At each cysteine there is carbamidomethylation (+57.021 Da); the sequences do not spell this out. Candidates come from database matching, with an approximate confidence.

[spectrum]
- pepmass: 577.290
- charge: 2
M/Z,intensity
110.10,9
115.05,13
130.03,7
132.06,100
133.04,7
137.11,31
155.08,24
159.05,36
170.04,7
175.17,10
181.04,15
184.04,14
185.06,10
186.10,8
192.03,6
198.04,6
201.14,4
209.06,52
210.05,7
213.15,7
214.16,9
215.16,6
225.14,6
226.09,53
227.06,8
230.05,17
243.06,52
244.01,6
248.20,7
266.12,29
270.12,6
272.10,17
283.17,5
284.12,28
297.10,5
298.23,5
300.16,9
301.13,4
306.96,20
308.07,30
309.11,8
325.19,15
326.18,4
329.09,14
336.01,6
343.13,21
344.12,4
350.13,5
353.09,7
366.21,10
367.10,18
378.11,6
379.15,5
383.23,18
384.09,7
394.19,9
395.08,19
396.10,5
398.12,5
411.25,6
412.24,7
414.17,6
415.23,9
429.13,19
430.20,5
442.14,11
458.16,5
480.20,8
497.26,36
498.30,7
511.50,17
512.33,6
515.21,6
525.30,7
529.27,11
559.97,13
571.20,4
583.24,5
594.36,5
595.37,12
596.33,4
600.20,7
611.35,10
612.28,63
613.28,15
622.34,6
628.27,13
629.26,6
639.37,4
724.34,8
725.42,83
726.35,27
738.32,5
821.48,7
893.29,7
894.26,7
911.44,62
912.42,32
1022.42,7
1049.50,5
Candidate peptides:
1) NQWIDNVEK(+8): 99%
Mods: a heavy SILAC label on K9
Molecular formula: C44[13C]6H76N12[15N]2O17
Share of listed intensity explained: 46%
Protein match: Vinculin (VCL, P18206)
Location: 700-708
Taxon: Homo sapiens
Order taken from the database: N1-Q2
Fragment matches: y1-H2O (137.11), y1 (155.08), imm W (159.05), b2-H2O (225.14), b2-NH3 (226.09), b2 (243.06), y2-H2O (266.12), y2 (284.12), y3-NH3 (366.21), y3 (383.23), y3 isotope (384.09), b3-NH3 (412.24), b3 (429.13), b3 isotope (430.20), y4-NH3 (480.20), y4 (497.26), y4 isotope (498.30), b4-NH3 (525.30), y5-H2O (594.36), y5 (612.28), y5 isotope (613.28), y6 (725.42), y6 isotope (726.35), y7 (911.44), y7 isotope (912.42)

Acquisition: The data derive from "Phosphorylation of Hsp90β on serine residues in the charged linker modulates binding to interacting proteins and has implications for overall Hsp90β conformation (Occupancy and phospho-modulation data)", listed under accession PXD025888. Biological source: Homo sapiens. Recorded on Orbitrap Fusion. Fragment m/z values are accurate only to about 0.5.